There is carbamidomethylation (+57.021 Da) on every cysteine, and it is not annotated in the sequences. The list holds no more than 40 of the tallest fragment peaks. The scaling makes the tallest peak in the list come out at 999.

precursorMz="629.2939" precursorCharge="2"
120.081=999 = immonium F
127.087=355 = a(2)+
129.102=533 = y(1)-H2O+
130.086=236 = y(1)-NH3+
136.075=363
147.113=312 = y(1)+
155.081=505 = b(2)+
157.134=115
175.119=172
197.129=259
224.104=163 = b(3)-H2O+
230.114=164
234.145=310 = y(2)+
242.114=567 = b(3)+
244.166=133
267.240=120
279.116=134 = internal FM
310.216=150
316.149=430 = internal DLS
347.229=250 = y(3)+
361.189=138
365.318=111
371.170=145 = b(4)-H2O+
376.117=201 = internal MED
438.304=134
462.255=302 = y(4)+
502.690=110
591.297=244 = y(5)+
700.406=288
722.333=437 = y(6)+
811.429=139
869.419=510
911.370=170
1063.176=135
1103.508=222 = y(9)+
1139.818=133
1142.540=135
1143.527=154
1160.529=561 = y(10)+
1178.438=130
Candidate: PGSFFMEDLSK
Probability correct: 0.99
Elemental formula: C57H84N12O18S
Precursor error: -1.2 ppm
Matched intensity: 65%
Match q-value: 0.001
Measured neutral mass: 1256.573 Da
Residues the ladder does not order: none

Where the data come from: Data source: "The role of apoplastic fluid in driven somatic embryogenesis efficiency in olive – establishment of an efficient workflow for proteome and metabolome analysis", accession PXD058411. The sample analysed here came from Olea europaea subsp. europaea. Conditioned medium centrifuged, filtered (0.45/0.22 µm), lyophilized, TCA/acetone precipitated (or loaded directly), S-Trap trypsin digestion, C18 StageTip cleanup; nanoLC on 50 cm C18, 90 min gradient, Orbitrap Exploris 240 positive DDA top20 HCD. Recorded for this sample: strain: cultivar Galega vulgar, embryogenic line; material: conditioned culture medium (secretome). The proteins had been digested by trypsin. Mass spectrometer: Orbitrap Exploris 240.